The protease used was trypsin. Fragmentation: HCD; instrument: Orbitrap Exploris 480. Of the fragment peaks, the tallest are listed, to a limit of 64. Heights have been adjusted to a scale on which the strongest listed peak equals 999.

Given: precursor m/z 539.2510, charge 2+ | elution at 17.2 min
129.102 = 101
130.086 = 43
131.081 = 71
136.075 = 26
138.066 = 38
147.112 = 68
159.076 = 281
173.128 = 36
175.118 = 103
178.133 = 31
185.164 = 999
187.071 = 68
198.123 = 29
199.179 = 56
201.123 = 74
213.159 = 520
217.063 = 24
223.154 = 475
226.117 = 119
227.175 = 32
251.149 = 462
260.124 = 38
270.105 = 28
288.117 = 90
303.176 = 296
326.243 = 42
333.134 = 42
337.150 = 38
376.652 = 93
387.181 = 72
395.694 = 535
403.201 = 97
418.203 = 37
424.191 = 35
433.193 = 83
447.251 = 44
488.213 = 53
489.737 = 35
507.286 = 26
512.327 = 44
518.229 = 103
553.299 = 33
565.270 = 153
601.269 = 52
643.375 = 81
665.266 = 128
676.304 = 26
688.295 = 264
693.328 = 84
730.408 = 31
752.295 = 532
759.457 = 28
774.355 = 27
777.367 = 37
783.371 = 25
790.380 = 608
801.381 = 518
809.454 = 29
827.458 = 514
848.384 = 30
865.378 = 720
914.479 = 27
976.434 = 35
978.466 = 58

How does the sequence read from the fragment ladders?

The precursor sits at m/z 539.2510 with charge 2+, so the neutral mass is 1076.487 Da.

y-ion ladder, read starting at the C-terminus, from H2O plus a proton (19.018):
y1 175.118: +156.100 = R
y2 303.176: +128.058 = Q
y3 418.203: +115.027 = D
y4 565.270: +147.067 = F
y5 693.328: +128.058 = Q
y6 790.380: +97.052 = P
y8 976.434: +186.054 = possibly A + D, or E + G
Step from the last y ion to MH+: 101.06 = T

Reading the b ions from the N-terminus, with a proton (1.007) as the start:
b2 159.076: +158.069 = possibly A + S, or G + T
b3 288.117: +129.041 = E

Between the cleavages of b 159.076 and y 976.434, by the precursor mass: 57.01 = G

Peptide: TGEPQFDQR | calculated mass: 1076.489 Da.

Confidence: confident
Fragment ions:
y1: 175.118
y2: 303.176
y3: 418.203
y4: 565.270
y5: 693.328
y6: 790.380
y6++: 395.694
y8: 976.434
b2: 159.076
b3: 288.117
y5-NH3: 676.304
y6-NH3++: 387.181
b3-H2O: 270.105
a2: 131.081
a3: 260.124
internal PQFD: 488.213